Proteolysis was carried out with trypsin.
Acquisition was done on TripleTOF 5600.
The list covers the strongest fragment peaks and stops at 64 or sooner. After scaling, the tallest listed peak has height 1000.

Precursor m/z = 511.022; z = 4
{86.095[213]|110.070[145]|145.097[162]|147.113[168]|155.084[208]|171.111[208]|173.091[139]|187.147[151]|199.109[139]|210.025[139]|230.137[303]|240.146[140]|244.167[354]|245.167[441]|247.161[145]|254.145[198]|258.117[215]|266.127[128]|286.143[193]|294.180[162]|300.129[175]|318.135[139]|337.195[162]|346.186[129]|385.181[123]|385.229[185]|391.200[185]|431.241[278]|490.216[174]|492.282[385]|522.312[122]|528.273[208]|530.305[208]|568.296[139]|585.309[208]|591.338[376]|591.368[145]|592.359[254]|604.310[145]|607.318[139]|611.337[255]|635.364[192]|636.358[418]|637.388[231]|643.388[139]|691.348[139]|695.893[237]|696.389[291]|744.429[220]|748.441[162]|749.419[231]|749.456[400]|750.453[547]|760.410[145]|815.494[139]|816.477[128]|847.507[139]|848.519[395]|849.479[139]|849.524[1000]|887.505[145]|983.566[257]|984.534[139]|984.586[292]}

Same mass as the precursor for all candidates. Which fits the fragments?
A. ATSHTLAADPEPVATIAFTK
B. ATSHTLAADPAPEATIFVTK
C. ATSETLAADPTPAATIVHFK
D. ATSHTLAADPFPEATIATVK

C, sequence ATSETLAADPTPAATIVHFK. For the b and y ions, the match counts are 2 for A, 2 for B, 12 for C and 2 for D.

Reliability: 0.99
Peaks accounted for: 147.113 -> y1 +K, 294.180 -> y2 +F, 431.241 -> y3 +H, 530.305 -> y4 +V, 643.388 -> y5 +I, 744.429 -> y6 +T, 815.494 -> y7 +A, 983.566 -> y9 +PA, 492.282 -> y9^2, 591.338 -> y11^2 +PT, 173.091 -> b2 +AT, 490.216 -> b5 +SET, 155.084 -> b2-H2O, 145.097 -> a2, 86.095 -> Imm-L/I, 110.070 -> Imm-H